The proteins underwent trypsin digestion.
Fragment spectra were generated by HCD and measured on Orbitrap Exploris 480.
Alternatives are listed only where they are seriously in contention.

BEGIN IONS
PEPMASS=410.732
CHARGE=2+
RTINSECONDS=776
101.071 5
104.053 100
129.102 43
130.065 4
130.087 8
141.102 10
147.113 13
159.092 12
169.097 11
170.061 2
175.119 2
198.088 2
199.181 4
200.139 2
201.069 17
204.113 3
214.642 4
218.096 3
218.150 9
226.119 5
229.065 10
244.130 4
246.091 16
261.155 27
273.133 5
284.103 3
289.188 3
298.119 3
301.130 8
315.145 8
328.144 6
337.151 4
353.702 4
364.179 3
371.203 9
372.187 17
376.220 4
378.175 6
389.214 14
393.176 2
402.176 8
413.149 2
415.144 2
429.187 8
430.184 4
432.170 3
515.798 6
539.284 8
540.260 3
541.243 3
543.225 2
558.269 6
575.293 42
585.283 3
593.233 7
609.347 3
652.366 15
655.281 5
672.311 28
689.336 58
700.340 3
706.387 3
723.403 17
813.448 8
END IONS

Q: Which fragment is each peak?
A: y1-H2O = 129.102, y1-NH3 = 130.087, a2 = 141.102, y1 = 147.113, b2 = 169.097, y2-H2O = 200.139, y2 = 218.150, y3 = 289.188, y4 = 376.220, y5 = 539.284, y6 = 652.366, y7 = 723.403

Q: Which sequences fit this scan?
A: {"PALYSAAK": "99%"}

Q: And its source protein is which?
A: Dihydroorotate dehydrogenase (quinone) (pyrD, B2UNA2), residues 3 to 10.